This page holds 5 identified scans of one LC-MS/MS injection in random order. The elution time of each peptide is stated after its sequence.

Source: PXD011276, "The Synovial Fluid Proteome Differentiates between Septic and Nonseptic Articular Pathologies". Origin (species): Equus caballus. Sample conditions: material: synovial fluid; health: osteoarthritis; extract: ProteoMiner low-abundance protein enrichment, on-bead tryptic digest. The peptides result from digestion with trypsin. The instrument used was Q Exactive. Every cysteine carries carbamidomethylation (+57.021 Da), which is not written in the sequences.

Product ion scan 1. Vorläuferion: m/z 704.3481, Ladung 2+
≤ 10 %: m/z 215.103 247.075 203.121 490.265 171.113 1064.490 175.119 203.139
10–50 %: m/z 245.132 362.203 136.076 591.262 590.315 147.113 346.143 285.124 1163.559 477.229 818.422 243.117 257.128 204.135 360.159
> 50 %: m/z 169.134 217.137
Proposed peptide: IMVDMLDLDGTGK [firm]
Fragment ions: 217.137 a2; 245.132 b2; 362.203 y4; 590.315 y6; 147.113 y1; 346.143 int(MVD); 1163.559 y11; 477.229 y5; 818.422 y8; 204.135 y2; 360.159 int(DML); 215.103 int(VD); 247.075 int(DM); 1064.490 y10
Eluted at 54.5 min

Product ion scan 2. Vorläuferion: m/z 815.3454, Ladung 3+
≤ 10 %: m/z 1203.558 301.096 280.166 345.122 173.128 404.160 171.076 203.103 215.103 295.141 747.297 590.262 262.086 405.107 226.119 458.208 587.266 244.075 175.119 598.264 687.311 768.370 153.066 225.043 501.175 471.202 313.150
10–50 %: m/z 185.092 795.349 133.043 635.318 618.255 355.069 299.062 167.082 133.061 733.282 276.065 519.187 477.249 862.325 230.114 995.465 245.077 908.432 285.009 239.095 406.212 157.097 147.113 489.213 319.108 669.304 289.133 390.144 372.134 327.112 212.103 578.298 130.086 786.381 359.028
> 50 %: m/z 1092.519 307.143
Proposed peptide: DCKDVDECTTQPSICGTAVCK [firm]
Fragment ions: 1092.519 y10; 307.143 y2; 185.092 int(PS); 795.349 y7; 133.043 Imm-C(cam); 635.318 y6; 618.255 b5; 167.082 int(PS-18); 733.282 b6; 276.065 b2; 519.187 b4; 477.249 y4; 862.325 b7; 230.114 int(TQ); 995.465 y9; 245.077 int(DE); 908.432 y8; 406.212 y3; 157.097 int(PS-28); 147.113 y1; 319.108 int(CGT); 289.133 y2-18; 390.144 int(CGTA); 212.103 int(TQ-18); 578.298 y5; 130.086 y1-17; 1203.558 y11-17; 301.096 int(CGT-18); 404.160 b3; 203.103 int(TT); 215.103 int(DV); 295.141 int(QPS-18); 590.262 a5; 262.086 int(CT); 405.107 int(DEC); 226.119 int(QP); 458.208 int(PSIC); 244.075 int(CT-18); 501.175 b4-18; 313.150 int(QPS)
Eluted at 30.5 min

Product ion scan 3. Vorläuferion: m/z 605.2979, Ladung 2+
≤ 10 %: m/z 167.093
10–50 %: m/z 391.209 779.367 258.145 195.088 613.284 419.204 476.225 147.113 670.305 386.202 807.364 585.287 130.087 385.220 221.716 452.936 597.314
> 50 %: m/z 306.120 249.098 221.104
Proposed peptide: [-17.0265]-QHGLGHGHQQK [firm]
Fragment ions: 306.120 b3; 249.098 b2; 221.104 a2; 391.209 a4; 779.367 a8; 258.145 y2-17; 195.088 int(HG); 613.284 b6; 419.204 b4; 476.225 b5; 147.113 y1; 670.305 b7; 386.202 y3-17; 807.364 b8; 585.287 a6; 130.087 y1-17; 385.220 y3-18; 597.314 y5; 167.093 int(HG-28)
Eluted at 12.0 min

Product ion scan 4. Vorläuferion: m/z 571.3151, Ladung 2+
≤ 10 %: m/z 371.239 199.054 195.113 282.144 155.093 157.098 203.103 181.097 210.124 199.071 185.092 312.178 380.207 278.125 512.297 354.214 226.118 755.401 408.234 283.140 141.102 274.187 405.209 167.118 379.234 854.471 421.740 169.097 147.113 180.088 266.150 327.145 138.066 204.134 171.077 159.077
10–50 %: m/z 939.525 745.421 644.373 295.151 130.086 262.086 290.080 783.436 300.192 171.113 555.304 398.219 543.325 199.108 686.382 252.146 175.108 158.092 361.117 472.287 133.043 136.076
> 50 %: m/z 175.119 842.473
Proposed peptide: TTPPTTATPVR [firm]
Fragment ions: 175.119 y1; 842.473 y8; 939.525 y9; 745.421 y7; 644.373 y6; 171.113 int(TP-28); 543.325 y5; 199.108 int(TP); 175.108 a2; 158.092 y1-17; 472.287 y4; 371.239 y3; 195.113 int(PP); 282.144 b3-18; 203.103 b2; 181.097 int(TP-18); 185.092 b2-18; 354.214 y3-17; 274.187 y2; 167.118 int(PP-28); 421.740 y8^2+
Further peaks fit a co-eluting peptide: CEAPPAISNGK, charge 2, m/z 572.28; its peaks: 147.113 y1; 204.134 y2; 290.080 b2; 361.117 b3; 405.209 y4; 686.382 y7; 783.436 y8; 854.471 y9
Eluted at 21.8 min

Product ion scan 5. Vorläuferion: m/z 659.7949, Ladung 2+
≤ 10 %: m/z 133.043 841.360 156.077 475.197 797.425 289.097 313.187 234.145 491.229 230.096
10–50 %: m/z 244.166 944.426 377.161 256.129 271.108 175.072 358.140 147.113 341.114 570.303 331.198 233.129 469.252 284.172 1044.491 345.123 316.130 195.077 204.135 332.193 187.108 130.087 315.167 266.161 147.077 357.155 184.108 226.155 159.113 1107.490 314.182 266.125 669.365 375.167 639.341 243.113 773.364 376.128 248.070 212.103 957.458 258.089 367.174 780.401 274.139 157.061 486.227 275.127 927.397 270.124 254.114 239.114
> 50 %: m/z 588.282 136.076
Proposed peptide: NPYGNNAPCSPK [firm]
Fragment ions: 588.282 y5; 136.076 Imm-Y; 244.166 y2; 944.426 y9; 358.140 b3-17; 147.113 y1; 331.198 y3; 345.123 int(PCS); 195.077 b2-17; 130.087 y1-17; 357.155 b3-18; 184.108 a2; 226.155 y2-18; 1107.490 y10; 375.167 b3; 773.364 y7; 212.103 b2; 927.397 y9-17; 133.043 Imm-C(cam); 313.187 y3-18; 491.229 y4
Eluted at 19.6 min